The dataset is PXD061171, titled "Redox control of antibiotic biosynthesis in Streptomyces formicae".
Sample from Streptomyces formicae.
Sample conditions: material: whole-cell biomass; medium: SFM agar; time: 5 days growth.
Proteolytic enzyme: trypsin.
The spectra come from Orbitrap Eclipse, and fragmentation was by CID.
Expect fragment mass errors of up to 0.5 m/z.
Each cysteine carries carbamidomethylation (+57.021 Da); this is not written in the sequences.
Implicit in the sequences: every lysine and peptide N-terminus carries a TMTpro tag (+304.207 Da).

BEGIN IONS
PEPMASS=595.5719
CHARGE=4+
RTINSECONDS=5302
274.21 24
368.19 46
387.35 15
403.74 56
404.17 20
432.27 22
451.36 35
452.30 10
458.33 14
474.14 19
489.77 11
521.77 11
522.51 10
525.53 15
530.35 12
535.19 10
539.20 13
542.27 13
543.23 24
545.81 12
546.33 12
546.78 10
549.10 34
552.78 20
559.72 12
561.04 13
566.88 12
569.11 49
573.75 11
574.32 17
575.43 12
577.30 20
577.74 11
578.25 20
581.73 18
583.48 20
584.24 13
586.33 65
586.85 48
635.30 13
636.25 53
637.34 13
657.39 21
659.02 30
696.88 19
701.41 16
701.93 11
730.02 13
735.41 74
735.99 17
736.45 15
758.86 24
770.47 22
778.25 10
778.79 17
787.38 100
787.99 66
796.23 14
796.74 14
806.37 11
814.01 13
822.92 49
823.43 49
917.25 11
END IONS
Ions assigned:
* 274.21 = y2
* 387.35 = y3
* 458.33 = y4
* 586.33 = y5
* 657.39 = y6
* 770.47 = y7
* 521.77 = y10++
* 701.41 = y14++
* 758.86 = y15++
* 787.38 = y16++
* 822.92 = y17++
* 636.25 = b3
* 735.41 = b4
* 806.37 = b5
* 637.34 = b3 M+1
Peptide matches:
* TDDVAGDGTTTATVLAQALVR: 99%
Chemical formula: C94[13C]7H172N26[15N]2O37 | Calculated monoisotopic mass: 2378.2614 Da | Error: -1.2 ppm | Matched intensity: 34% | Bonds covered: 12 of 20 | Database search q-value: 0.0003 | Precursor neutral mass: 2378.258 Da | Residues the ladder does not order: T1-D3, G8-T11, A12-V14, V20-R21